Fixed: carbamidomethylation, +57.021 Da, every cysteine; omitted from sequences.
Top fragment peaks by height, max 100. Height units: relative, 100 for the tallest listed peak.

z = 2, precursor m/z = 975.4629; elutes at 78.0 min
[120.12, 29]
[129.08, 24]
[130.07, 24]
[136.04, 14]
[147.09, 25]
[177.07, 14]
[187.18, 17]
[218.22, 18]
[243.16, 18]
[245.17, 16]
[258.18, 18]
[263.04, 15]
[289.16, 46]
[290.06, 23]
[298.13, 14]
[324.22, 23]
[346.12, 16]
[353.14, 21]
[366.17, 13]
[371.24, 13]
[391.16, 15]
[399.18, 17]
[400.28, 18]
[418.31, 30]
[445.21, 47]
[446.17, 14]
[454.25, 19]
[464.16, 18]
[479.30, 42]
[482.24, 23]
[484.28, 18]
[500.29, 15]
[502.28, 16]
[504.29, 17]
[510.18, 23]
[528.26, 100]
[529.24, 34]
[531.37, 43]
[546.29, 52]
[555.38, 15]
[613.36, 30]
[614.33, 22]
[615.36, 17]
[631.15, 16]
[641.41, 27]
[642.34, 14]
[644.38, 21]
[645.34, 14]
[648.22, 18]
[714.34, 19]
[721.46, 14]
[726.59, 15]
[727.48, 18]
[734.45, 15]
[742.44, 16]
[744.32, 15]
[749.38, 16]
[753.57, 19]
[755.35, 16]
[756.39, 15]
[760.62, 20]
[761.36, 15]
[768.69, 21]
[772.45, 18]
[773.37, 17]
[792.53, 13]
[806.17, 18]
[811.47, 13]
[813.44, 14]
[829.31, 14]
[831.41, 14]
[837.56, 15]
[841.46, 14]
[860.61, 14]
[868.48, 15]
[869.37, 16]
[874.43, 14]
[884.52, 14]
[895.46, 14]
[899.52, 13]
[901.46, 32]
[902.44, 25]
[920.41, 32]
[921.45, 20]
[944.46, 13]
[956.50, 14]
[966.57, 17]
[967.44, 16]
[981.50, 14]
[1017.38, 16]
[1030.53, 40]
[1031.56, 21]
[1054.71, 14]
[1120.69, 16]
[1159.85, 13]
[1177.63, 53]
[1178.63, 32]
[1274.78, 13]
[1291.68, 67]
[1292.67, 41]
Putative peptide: (-17.03)-QADM(+15.99)TLNFEEQILEAAK
Match confidence: 99%
Competing matches: n/a
Elemental formula: C84H132N20O31S; Share of listed intensity explained: 44%; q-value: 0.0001; Protein: Talin (A0A913YQ65); Position in protein: 2302-2318; Protein's organism: Exaiptasia diaphana; Precursor neutral mass: 1948.911 Da; Residues whose order the peaks leave open: Q1-D3
Assignments: 120.12 = imm. F; 130.07 = y1-NH3; 147.09 = y1; 218.22 = y2; 289.16 = y3; 298.13 = b3; 400.28 = y4-H2O; 418.31 = y4; 445.21 = b4; 446.17 = b4 13C; 528.26 = b5-H2O; 529.24 = b5-H2O 13C; 531.37 = y5; 546.29 = b5; 644.38 = y6; 753.57 = y13++; 755.35 = b7-H2O; 772.45 = y7; 773.37 = b7; 884.52 = y8-NH3 or y15++; 901.46 = y8; 920.41 = b8; 921.45 = b8 13C; 966.57 = prec-H2O++; 1030.53 = y9; 1031.56 = y9 13C; 1177.63 = y10; 1178.63 = y10 13C; 1291.68 = y11; 1292.67 = y11 13C

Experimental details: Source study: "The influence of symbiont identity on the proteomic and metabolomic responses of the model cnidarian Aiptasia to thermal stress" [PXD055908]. The material is from Exaiptasia diaphana. Experimental condition: material: host tissue fraction (symbionts removed). The sample was digested using trypsin. The fragmentation method was HCD, and the measurements were made on Orbitrap Fusion Lumos. MS2 resolution: low (0.5 m/z tolerance).